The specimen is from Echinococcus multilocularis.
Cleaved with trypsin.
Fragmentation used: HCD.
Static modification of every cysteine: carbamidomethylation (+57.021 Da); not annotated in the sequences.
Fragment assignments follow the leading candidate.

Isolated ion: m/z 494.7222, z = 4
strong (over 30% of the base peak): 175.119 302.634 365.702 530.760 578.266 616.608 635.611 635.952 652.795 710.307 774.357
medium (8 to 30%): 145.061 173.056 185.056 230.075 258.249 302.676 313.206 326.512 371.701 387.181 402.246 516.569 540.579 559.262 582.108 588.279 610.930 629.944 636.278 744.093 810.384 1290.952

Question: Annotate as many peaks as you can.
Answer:
175.119,y1+
402.246,y4+
365.702,y7++
530.760,y10++
588.279,y11++
652.795,y12++
710.307,y13++
774.357,y14++
516.569,y14+++
559.262,y16+++
578.266,y17+++
616.608,y18+++
635.611,y19+++
145.061,int(GD-CO)
173.056,int(GD)
230.075,int(GDG)

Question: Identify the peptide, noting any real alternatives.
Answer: AGDGGAKDEDSNEGRDGVAR
Estimated probability: 99%

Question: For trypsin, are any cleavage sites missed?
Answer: 2 (after K7 and R15).

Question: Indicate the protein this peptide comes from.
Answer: Oxysterol binding protein 1 (EmuJ_000869500, A0A068Y8H0), residues 501 to 520.

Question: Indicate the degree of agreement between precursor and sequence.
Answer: The calculated m/z equals 494.7230; accordingly, the error equals -1.5 ppm.

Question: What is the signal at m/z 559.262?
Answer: m/z 559.262 represents y16+++, namely the last 16 residues (GAKDEDSNEGRDGVAR), charge 3+.